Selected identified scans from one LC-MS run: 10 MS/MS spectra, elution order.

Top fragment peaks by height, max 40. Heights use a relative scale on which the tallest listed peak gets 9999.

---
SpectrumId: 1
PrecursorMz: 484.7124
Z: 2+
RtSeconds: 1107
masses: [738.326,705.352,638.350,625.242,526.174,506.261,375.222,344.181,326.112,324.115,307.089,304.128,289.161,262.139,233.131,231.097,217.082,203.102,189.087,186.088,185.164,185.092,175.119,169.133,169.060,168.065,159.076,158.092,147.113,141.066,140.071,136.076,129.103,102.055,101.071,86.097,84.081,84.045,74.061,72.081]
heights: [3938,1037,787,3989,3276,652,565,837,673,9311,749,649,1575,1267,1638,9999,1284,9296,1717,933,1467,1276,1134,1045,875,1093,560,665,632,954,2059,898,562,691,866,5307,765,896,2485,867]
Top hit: TEIVSDC[+45.9877]R
Match confidence: 90%
Neutral mass: 967.410 Da
Fragment assignments:
V immonium 72.081
a1 74.061
E-18 immonium 84.045
L/I immonium 86.097
E immonium 102.055
y1-17 158.092
y1 175.119
a2 203.102
b2 231.097
y2-17 307.089
y2 324.115
b3 344.181
y4 526.174
y5 625.242
y6 738.326

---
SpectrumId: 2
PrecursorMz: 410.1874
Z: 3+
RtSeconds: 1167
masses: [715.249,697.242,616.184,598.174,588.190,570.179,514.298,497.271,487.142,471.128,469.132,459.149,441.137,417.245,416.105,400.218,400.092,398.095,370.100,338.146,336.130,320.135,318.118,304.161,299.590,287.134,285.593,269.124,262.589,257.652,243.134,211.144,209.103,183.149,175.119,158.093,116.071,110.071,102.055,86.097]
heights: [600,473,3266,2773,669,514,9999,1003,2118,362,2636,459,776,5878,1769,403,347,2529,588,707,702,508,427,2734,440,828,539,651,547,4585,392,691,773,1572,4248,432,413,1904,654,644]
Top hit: EC[+45.9877]HAEVPLER
Match confidence: 90%
Protein match: Hemolectin (Hml, Q9U5D0) | Neutral mass: 1227.540 Da
Fragment assignments:
L/I immonium 86.097
a1 102.055
H immonium 110.071
y1-17 158.093
y1 175.119
internal PL-28 183.149
internal HA 209.103
internal PL 211.144
internal LE 243.134
y4^2 257.652
y2-17 287.134
b5-18^2 299.590
y2 304.161
internal HAE-18 320.135
internal HAE 338.146
b3-18 398.095
y3-17 400.218
b3 416.105
y3 417.245
a4 459.149
b4-18 469.132
b4 487.142
y4-17 497.271
y4 514.298
a5 588.190
b5-18 598.174
b5 616.184
b6-18 697.242
b6 715.249

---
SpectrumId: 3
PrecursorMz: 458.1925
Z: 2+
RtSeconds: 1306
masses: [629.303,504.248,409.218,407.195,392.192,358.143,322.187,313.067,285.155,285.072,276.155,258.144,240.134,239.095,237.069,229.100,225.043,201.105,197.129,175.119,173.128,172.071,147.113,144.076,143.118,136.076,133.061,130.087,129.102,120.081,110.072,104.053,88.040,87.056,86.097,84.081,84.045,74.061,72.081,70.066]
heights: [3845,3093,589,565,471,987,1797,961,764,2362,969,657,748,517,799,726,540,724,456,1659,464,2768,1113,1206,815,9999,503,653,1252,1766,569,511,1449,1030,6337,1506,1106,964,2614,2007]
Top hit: YC[+45.9877]VPMEK
Match confidence: 90%
Protein match: LP21446p (Dmel\CG18563, Q9VJD6) | Neutral mass: 914.370 Da
Fragment assignments:
P immonium 70.066
V immonium 72.081
E-18 immonium 84.045
K-17 immonium 84.081
M immonium 104.053
y1-18 129.102
y1-17 130.087
Y immonium 136.076
y1 147.113
internal VP 197.129
internal PM-28 201.105
internal PM 229.100
y2-18 258.144
y2 276.155
a2 285.072
b2 313.067
internal PME 358.143
y3 407.195
y4 504.248

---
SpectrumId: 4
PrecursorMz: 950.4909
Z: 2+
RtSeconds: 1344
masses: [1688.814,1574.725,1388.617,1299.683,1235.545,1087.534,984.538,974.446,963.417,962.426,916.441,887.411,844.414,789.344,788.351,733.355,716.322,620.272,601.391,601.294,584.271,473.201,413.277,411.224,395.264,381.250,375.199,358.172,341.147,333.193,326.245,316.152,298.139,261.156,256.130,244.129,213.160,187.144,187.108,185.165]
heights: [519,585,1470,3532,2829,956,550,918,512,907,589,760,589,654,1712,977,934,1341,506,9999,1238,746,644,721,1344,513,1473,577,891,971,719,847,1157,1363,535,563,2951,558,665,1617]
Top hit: VLLSVGGDKDTVDPENNK
Match confidence: 99%
PTMs: none | Neutral mass: 1898.967 Da
Fragment assignments:
a2 185.165
internal SV 187.108
b2 213.160
y2-17 244.129
y2 261.156
internal DTV-18 298.139
internal DTV 316.152
b3 326.245
internal PEN 341.147
y3-17 358.172
y3 375.199
b4-18 395.264
b4 413.277
y5-17 584.271
y5 601.294
y6 716.322
y16^2 844.414
y8 916.441
b10 984.538
b13 1299.683
y13 1388.617
y15 1574.725

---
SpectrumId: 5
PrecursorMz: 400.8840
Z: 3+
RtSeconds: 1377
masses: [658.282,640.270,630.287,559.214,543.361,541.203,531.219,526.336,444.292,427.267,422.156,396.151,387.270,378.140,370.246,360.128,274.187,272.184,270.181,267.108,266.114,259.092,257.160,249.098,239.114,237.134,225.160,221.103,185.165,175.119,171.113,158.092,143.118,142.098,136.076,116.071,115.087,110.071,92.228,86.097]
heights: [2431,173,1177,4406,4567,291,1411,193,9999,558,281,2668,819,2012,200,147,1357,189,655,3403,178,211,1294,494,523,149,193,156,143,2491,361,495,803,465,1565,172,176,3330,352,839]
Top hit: HEEYVVGLVR
Match confidence: 99%
PTMs: none | Protein match: Larval serum protein 2 (Lsp2, Q24388) | Neutral mass: 1199.630 Da
Fragment assignments:
L/I immonium 86.097
H immonium 110.071
Y immonium 136.076
internal GL-28 143.118
y1-17 158.092
internal GL 171.113
y1 175.119
a2 239.114
b2-18 249.098
y2-17 257.160
internal EE 259.092
b2 267.108
internal VGL 270.181
y5^2 272.184
y2 274.187
y3-17 370.246
b3-18 378.140
y3 387.270
b3 396.151
internal EEY 422.156
y4-17 427.267
y4 444.292
y5-17 526.336
a4 531.219
b4-18 541.203
y5 543.361
b4 559.214
a5 630.287
b5-18 640.270
b5 658.282

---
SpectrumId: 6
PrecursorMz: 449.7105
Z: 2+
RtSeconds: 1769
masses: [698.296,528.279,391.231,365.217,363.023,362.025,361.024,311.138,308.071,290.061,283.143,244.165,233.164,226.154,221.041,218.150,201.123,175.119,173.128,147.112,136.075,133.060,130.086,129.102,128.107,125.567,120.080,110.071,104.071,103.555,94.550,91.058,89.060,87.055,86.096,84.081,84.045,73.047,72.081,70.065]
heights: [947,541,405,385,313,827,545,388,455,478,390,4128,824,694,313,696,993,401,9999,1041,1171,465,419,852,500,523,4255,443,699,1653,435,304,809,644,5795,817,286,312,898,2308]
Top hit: SIC[+45.9877]ASFPK
Match confidence: 90%
Protein match: Hemolectin (Hml, Q9U5D0) | Neutral mass: 897.406 Da
Fragment assignments:
P immonium 70.065
K-17 immonium 84.081
L/I immonium 86.096
F immonium 120.080
y1-18 129.102
y1-17 130.086
y1 147.112
a2 173.128
b2 201.123
internal C[+45.9877]A 221.041
y2-18 226.154
y2 244.165
internal C[+45.9877]AS-18 290.061
internal C[+45.9877]AS 308.071
y3 391.231
y6 698.296

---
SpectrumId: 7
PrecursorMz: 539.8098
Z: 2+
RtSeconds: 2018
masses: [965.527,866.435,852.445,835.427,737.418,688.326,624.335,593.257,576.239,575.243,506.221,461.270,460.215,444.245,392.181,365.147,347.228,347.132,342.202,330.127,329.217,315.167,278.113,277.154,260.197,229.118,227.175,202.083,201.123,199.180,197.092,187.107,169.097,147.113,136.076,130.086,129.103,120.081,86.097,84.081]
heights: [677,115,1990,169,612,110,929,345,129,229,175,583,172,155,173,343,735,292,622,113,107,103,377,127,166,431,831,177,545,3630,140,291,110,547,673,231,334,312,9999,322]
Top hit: ILDIYNSLK
Match confidence: 99%
PTMs: none | Neutral mass: 1077.605 Da
Fragment assignments:
K-17 immonium 84.081
L/I immonium 86.097
y1-18 129.103
y1-17 130.086
Y immonium 136.076
y1 147.113
a2 199.180
internal SL 201.123
internal NS 202.083
b2 227.175
internal LD 229.118
y2 260.197
internal IY 277.154
internal YN 278.113
internal NSL 315.167
y3-18 329.217
b3 342.202
internal YNS-18 347.132
y3 347.228
internal YNS 365.147
internal DIY 392.181
y4-17 444.245
y4 461.270
internal DIYN 506.221
y5 624.335
y6 737.418
y7 852.445
y8 965.527

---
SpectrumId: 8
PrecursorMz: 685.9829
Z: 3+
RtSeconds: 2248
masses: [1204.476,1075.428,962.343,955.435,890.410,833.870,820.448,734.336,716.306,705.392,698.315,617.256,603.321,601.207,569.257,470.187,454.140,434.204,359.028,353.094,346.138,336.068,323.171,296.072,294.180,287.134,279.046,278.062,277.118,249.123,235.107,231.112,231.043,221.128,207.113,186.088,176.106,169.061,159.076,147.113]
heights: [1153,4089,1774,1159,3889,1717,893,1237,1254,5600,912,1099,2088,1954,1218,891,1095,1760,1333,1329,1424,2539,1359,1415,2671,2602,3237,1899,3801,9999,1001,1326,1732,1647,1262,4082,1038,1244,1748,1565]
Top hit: FELNDRPC[+45.9877]SQDPNSLFK
Match confidence: 90%
Protein match: Galactose-specific C-type lectin, isoform A (Lectin-galC1, Q9VIX1) | Neutral mass: 2054.927 Da
Fragment assignments:
y1 147.113
a2 249.123
b2 277.118
y2 294.180
y6 705.392
y14^2 833.870
y15^2 890.410

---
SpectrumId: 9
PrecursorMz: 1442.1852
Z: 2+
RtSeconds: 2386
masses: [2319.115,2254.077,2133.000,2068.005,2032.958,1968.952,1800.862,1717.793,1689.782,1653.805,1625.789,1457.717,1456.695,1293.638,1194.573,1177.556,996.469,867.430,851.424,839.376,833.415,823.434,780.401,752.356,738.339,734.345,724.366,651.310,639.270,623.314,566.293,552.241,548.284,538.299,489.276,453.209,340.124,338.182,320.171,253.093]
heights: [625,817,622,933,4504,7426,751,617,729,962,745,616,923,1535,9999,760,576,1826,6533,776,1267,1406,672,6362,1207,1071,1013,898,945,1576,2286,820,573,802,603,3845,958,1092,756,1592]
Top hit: LSHDLGEVPAFNM(ox)YVPTESGYASNLR
Match confidence: 99%
PTMs: oxidation on M13 | Protein match: Larval serum protein 2 (Lsp2, Q24388) | Neutral mass: 2882.356 Da
Fragment assignments:
internal HD 253.093
b3-18 320.171
b3 338.182
internal SHD 340.124
b4 453.209
y4 489.276
a5 538.299
b5-18 548.284
b5 566.293
b6 623.314
a7 724.366
b7-18 734.345
b7 752.356
y7 780.401
a8 823.434
b8-18 833.415
b8 851.424
y8 867.430
y9 996.469
y11-17 1177.556
y11 1194.573
y12 1293.638
y13 1456.695
b15-64 1625.789
b15 1689.782
y15 1717.793
y16-64 1800.862
y18-64 1968.952
y18 2032.958
y19-64 2068.005
y21-64 2254.077

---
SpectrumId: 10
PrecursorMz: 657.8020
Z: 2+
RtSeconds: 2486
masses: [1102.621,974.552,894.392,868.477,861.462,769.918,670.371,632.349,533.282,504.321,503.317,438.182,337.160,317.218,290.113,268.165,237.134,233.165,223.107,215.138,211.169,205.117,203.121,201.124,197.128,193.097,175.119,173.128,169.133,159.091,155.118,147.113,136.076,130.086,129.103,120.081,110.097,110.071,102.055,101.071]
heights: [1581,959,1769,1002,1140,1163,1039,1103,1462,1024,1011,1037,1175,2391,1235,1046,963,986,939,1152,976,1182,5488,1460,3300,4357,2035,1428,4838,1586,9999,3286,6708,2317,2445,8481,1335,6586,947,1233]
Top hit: GYSLGNWVC[+45.9877]AAK
Match confidence: 90%
Protein match: Lysozyme C (LYZ, P00698) | Neutral mass: 1313.589 Da
Fragment assignments:
y1-18 129.103
y1-17 130.086
Y immonium 136.076
y1 147.113
W immonium 159.091
a2 193.097
y2-17 201.124
b3-18 290.113
y4 438.182
y8 894.392

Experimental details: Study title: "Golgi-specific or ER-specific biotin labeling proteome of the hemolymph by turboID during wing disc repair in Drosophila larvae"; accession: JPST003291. The sample under study is from Drosophila melanogaster. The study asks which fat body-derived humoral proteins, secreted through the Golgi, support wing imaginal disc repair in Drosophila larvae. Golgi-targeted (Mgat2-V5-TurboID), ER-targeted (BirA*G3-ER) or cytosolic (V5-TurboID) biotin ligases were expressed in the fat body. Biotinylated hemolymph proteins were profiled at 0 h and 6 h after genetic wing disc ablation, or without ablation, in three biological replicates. The digest was prepared with trypsin. Spectra were recorded on Q Exactive using HCD fragmentation.